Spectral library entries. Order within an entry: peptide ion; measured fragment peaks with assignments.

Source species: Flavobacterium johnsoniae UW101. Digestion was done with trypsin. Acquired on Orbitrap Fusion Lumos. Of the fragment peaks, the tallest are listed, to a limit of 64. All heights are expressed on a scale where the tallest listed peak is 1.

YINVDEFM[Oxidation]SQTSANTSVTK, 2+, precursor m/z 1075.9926
169.096/0.05
186.123/0.34 (int. NV-CO)
214.117/0.27 (int. NV)
216.096/0.08 (int. SQ)
228.133/0.13 (int. IN)
230.149/0.07 (y2-H2O)
231.112/0.05
245.076/0.11 (int. DE)
248.159/0.34 (y2)
249.158/1.00 (a2)
277.153/0.58 (b2)
295.109/0.08 (int. FM[Oxidation])
329.144/0.23 (int. NVD)
346.174/0.07
347.227/0.10 (y3)
363.202/0.04 (a3)
374.166/0.08 (b3-NH3)
391.196/0.71 (b3)
392.143/0.15 (int. DEF)
402.281/0.04
406.141/0.09
408.139/0.08
434.259/0.22 (y4)
442.229/0.05 (int. INVD)
445.242/0.06
457.204/0.06
458.185/0.10 (int. NVDE)
462.268/0.07 (a4)
490.263/0.07 (b4)
535.307/0.22 (y5)
539.177/0.05 (int. DEFM[Oxidation])
542.255/0.05
571.245/0.04
589.264/0.04
614.313/0.04
632.325/0.05 (y6-NH3)
649.349/0.32 (y6)
672.289/0.04
717.305/0.04 (b6-NH3)
720.386/0.19 (y7)
807.416/0.28 (y8)
890.454/0.05 (y9-H2O)
891.441/0.05 (y9-NH3)
908.463/0.38 (y9)
1019.497/0.12 (y10-NH3)
1036.524/0.09 (y10)
1044.557/0.10
1070.512/0.05
1089.511/0.05
1105.546/0.06 (y11-H2O)
1106.528/0.05 (y11-NH3)
1123.552/0.38 (y11)
1179.569/0.06
1189.570/0.05
1206.590/0.19 (y12-CH4SO)
1252.568/0.04 (y12-H2O)
1270.586/0.09 (y12)
1336.654/0.04
1353.657/0.20 (y13-CH4SO)
1417.656/0.09 (y13)
1482.702/0.06 (y14-CH4SO)
1483.698/0.08 (y14-CH4SO M+1)
1597.721/0.18 (y15-CH4SO)
1662.725/0.05
Posterior probability: 0.99

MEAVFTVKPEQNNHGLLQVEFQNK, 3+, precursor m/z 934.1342
175.117/0.06
188.072/0.10
199.179/0.05
201.085/0.05 (int. EA)
209.091/0.04
226.117/0.09
228.169/0.07 (int. VK)
231.111/0.13 (int. FT-H2O)
233.094/0.29 (a2)
244.061/0.05
244.128/0.09 (y2-NH3)
247.143/0.06 (int. VF)
249.122/0.10 (int. FT)
261.088/0.76 (b2)
261.154/0.27 (y2)
276.132/0.08 (int. FQ)
300.153/0.06 (int. EAV)
330.179/0.14 (int. VFT-H2O)
332.125/1.00 (b3)
337.149/0.07 (int. PEQ-H2O)
348.189/0.06 (int. VFT)
355.159/0.08 (int. PEQ)
371.202/0.13 (y3-H2O)
372.185/0.13 (y3-NH3)
389.212/0.07 (y3)
401.216/0.10
403.198/0.14 (a4)
431.194/0.13 (b4)
479.192/0.05
514.230/0.07
530.260/0.07
536.279/0.19 (y4)
566.280/0.07
661.292/0.05 (b6-H2O)
665.320/0.11 (y5)
692.305/0.07
720.303/0.07 (int. PEQNNH)
764.387/0.07 (y6)
777.323/0.07
862.412/0.07
875.419/0.06 (y7-NH3)
890.409/0.13
939.458/0.05 (y16-NH3^2+)
939.959/0.07 (y16-NH3^2+ M+1)
947.968/0.12 (y16^2+)
986.474/0.05
1003.491/0.13
1005.521/0.17 (y8)
1006.536/0.06
1012.011/0.05 (y17^2+)
1019.012/0.05 (b18^2+)
1020.509/0.07
1115.521/0.05
1118.606/0.05 (y9)
1125.693/0.06
1131.551/0.16
1175.633/0.12 (y10)
1230.620/0.05
1231.624/0.05
1342.631/0.05
1343.648/0.05
1359.664/0.08
1878.912/0.05
1895.913/0.06
Posterior probability: 0.99

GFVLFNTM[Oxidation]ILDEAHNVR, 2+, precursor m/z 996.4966
175.118/0.24 (y1)
177.101/0.32 (a2)
185.164/0.29
197.127/0.11
205.096/0.47 (b2)
213.158/0.25
216.133/0.14
233.163/0.10
234.143/0.43
259.142/0.16
296.196/0.12
304.128/0.31
304.164/0.84 (b3)
322.138/0.18
333.212/0.25
376.079/0.11
387.164/0.10
388.227/0.16 (y3)
390.233/0.98
395.191/0.11
405.174/0.73
423.185/0.43
461.269/1.00
465.245/0.12
474.236/0.10
476.212/0.17 (int. NTM[Oxidation]I)
518.258/0.39
525.286/0.22 (y4)
533.233/0.13
544.272/0.12
571.283/0.21
574.354/0.37
584.337/0.62
589.295/0.30
596.322/0.45 (y5)
614.291/0.13
628.306/0.17
632.300/0.20
646.315/0.46
648.335/0.51
661.351/0.10
664.326/0.21
675.399/0.20
725.365/0.70 (y6)
727.375/0.15
745.383/0.34
763.399/0.17
838.467/0.10
840.391/0.62 (y7)
953.472/0.78 (y8)
978.519/0.35
1066.554/0.43 (y9)
1149.594/0.42 (y10-CH4SO)
1250.643/0.48 (y11-CH4SO)
1315.655/0.13
1347.666/0.22
1348.711/0.11
1349.749/0.11
1364.678/0.65 (y12-CH4SO)
1428.676/0.10 (y12)
1494.715/0.17
1511.753/0.34 (y13-CH4SO)
1575.757/0.10 (y13)
1624.857/0.16
Posterior probability: 0.99